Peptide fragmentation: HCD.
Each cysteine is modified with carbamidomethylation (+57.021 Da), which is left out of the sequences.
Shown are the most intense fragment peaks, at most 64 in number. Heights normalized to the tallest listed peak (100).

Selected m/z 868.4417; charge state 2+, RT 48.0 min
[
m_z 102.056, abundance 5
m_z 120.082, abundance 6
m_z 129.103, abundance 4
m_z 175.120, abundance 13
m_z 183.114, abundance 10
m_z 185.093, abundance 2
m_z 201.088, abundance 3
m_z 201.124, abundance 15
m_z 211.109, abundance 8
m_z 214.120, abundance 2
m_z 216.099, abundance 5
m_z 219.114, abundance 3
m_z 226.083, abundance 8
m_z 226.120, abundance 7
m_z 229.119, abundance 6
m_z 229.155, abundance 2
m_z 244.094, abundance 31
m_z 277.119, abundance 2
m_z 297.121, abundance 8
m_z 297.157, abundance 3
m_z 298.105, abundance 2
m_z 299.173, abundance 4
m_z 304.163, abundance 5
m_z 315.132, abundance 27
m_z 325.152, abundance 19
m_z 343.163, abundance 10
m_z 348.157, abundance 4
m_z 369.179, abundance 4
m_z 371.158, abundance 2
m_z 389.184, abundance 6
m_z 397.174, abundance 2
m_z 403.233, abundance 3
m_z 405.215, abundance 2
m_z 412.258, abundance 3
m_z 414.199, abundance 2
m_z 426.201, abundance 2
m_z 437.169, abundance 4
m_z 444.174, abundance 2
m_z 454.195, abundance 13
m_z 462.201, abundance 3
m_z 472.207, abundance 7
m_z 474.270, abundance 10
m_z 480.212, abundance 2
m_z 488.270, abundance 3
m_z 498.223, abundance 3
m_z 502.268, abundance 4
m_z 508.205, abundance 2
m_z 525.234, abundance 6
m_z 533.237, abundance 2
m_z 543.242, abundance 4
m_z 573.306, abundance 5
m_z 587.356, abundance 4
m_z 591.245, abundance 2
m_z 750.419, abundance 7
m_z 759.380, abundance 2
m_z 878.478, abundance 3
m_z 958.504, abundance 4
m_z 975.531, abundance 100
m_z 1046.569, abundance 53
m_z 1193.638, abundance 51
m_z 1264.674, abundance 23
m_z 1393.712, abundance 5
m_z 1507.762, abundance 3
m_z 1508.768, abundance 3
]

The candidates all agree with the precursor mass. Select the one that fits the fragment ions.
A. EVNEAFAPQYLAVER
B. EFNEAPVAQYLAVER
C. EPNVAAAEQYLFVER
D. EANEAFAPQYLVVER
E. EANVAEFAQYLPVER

Choice A (EVNEAFAPQYLAVER).

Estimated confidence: 0.99
Fragment annotation: 102.056: a1, 120.082: imm(F), 175.120: y1, 201.088: internal EA, 201.124: a2, 211.109: b2-H2O, 214.120: internal VN, 216.099: internal NE-CO, 219.114: internal AF, 226.083: internal NE-H2O, 226.120: internal PQ, 229.119: b2, 244.094: internal NE, 297.121: internal NEA-H2O, 297.157: internal APQ, 304.163: y2, 315.132: internal NEA, 325.152: b3-H2O, 343.163: b3, 348.157: internal EAF, 389.184: internal PQY, 403.233: y3, 405.215: internal QYL, 414.199: internal VNEA, 454.195: b4-H2O, 462.201: internal NEAF, 472.207: b4, 474.270: y4, 488.270: y8++, 502.268: internal PQYL, 525.234: b5-H2O, 543.242: b5, 573.306: internal PQYLA, 587.356: y5, 750.419: y6, 878.478: y7, 958.504: y8-NH3, 975.531: y8, 1046.569: y9, 1193.638: y10, 1264.674: y11, 1393.712: y12, 1507.762: y13, 1508.768: y13 13C